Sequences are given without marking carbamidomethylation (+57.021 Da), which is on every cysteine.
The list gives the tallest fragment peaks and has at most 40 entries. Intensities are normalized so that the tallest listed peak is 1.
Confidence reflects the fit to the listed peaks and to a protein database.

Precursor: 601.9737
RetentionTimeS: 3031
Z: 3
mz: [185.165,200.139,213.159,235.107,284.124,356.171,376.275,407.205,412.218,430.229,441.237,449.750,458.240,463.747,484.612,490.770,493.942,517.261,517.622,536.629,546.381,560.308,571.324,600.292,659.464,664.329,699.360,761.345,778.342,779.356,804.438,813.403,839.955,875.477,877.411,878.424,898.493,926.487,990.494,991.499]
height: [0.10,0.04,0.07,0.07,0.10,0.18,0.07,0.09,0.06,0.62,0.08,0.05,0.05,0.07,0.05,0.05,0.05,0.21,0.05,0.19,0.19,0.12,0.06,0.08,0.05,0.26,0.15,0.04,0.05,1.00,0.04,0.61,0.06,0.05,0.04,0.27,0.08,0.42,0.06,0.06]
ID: FAHPFVNLVDFSPGEK
Assignment confidence: almost certain, 99%
Alternatives: n/a
Modified residues: none
Formula: C86H122N20O23
Matched intensity: 78%
Measured neutral mass: 1802.899 Da
Marked peaks: int(LV-CO) at 185.165 | int(LV) at 213.159 | int(FS) at 235.107 | int(PGE) at 284.124 | b(3) at 356.171 | b(7)(2+) at 407.205 | y(4)-H2O at 412.218 | y(4) at 430.229 | int(PFVN) at 458.240 | b(8)(2+) at 463.747 | y(5) at 517.261 | int(PFVNL) at 571.324 | b(5) at 600.292 | y(6) at 664.329 | b(6) at 699.360 | y(7)-H2O at 761.345 | y(7) at 779.356 | b(7) at 813.403 | y(8) at 878.424 | a(8) at 898.493 | b(8) at 926.487 | y(9) at 991.499

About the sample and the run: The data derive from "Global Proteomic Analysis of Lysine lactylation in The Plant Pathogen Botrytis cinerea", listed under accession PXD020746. Recorded for this sample: organism: Botrytis cinerea; strain: B05.10; material: mycelium; genotype: wild type; medium: YEPD; extract: anti-lactyllysine enriched tryptic peptides. The sample was digested using trypsin. How were the spectra acquired? On Q Exactive HF, using HCD.